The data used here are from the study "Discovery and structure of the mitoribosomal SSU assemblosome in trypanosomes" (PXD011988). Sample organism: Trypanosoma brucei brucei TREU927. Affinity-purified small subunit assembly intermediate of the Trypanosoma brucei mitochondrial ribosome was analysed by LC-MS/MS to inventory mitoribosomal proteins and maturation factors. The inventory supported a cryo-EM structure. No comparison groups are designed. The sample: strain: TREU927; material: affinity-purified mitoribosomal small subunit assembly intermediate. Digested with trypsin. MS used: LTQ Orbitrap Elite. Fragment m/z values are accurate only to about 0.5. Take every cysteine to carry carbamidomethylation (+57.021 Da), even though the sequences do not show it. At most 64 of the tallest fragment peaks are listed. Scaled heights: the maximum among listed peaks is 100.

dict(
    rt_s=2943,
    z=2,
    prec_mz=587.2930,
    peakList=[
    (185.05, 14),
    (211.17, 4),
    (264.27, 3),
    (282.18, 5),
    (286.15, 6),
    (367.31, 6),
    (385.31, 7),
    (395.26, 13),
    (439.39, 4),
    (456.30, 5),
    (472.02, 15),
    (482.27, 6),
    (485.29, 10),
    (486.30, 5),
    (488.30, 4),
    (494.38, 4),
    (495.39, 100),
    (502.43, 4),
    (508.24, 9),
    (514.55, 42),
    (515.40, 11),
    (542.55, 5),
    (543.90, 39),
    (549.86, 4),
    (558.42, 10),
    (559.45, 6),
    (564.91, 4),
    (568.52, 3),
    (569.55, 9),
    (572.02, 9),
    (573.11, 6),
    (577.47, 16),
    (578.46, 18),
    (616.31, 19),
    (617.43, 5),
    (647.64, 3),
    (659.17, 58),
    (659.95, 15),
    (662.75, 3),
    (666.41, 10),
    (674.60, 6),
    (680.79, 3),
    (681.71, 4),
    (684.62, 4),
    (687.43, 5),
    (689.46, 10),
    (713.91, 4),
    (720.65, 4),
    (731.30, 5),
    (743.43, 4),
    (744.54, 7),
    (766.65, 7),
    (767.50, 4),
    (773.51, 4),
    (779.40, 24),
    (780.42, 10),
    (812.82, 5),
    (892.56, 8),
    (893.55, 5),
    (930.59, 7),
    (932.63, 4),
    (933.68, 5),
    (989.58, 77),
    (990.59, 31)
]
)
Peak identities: y7^2 = 495.39 | y7 = 989.58 | y8^2 = 543.90 | y7 isotope = 990.59 | y5 = 779.40 | y4 = 616.31 | precursor-H2O^2 = 578.46 | b2 = 185.05 | b4 = 395.26 | b5 = 558.42 | y3 = 485.29 | b6 = 689.46 | y5 isotope = 780.42 | y6 = 892.56 | a4 = 367.31 | y6 isotope = 893.55 | y4 isotope = 617.43 | b3 = 282.18 | b3-H2O = 264.27
Putative peptide: SPPLYMYFR
How sure: 99%
Modifications: none
Calculated monoisotopic mass: 1172.5689 Da
Error: +2.2 ppm
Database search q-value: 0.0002
Taxon: Trypanosoma brucei
Neutral mass: 1172.571 Da
Order taken from the database: Y7-R9